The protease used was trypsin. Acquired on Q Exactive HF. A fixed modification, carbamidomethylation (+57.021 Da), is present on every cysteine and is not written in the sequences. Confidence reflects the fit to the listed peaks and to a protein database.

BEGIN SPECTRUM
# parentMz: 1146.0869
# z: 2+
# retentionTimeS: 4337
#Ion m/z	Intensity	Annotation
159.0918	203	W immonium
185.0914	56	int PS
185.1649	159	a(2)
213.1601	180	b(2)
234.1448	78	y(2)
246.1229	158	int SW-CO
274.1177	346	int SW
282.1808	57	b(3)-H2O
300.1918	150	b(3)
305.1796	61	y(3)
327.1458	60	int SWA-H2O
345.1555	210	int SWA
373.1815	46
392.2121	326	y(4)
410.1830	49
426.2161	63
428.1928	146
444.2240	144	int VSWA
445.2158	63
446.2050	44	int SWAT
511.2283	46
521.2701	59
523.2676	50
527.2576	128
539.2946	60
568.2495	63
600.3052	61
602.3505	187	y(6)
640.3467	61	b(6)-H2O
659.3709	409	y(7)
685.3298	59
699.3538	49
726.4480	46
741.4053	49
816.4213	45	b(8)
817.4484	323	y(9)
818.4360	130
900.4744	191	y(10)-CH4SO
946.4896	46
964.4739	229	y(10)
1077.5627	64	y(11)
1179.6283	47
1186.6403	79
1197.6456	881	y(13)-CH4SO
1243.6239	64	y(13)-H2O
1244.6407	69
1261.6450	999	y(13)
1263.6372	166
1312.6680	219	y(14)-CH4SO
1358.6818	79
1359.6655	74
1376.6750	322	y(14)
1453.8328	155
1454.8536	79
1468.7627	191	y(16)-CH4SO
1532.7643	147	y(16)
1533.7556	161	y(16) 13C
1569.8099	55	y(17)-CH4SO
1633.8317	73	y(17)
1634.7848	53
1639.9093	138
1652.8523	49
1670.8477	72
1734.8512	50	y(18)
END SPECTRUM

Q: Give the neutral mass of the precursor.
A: 2290.159 Da, the result of (m/z minus 1.00728) times 2.

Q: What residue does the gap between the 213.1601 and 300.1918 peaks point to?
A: The spacing comes out at 87.0317. That corresponds to serine (S), residue mass 87.0320.

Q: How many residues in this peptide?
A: It contains 23 residues.

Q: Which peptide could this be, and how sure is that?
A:
  IVSWATTGVDPSIM(+15.99)GTGPISASK: confident, 99%